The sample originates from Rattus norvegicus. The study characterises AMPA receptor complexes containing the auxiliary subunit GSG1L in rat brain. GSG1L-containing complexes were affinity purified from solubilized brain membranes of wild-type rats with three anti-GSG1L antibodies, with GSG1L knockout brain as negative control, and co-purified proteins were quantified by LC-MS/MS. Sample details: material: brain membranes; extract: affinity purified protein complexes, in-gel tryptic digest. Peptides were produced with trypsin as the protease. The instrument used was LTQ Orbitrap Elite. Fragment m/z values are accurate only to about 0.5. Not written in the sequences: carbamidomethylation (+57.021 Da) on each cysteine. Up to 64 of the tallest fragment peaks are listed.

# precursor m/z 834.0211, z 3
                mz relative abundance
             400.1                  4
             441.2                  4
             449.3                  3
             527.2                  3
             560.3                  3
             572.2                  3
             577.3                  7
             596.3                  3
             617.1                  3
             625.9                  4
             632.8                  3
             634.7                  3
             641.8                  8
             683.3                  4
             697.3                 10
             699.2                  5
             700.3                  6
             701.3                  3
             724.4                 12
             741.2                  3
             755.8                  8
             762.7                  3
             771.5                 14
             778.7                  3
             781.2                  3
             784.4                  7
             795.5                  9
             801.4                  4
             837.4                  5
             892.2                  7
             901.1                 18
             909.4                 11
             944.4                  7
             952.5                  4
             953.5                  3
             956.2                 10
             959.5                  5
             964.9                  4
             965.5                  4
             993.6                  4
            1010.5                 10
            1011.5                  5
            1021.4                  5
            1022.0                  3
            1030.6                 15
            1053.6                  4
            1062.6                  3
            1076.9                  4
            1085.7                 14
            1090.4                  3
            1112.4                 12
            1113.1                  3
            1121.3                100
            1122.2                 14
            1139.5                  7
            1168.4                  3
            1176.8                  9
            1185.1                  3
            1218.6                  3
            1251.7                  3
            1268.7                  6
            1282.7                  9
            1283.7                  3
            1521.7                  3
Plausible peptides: none found
Neutral mass: 2499.041 Da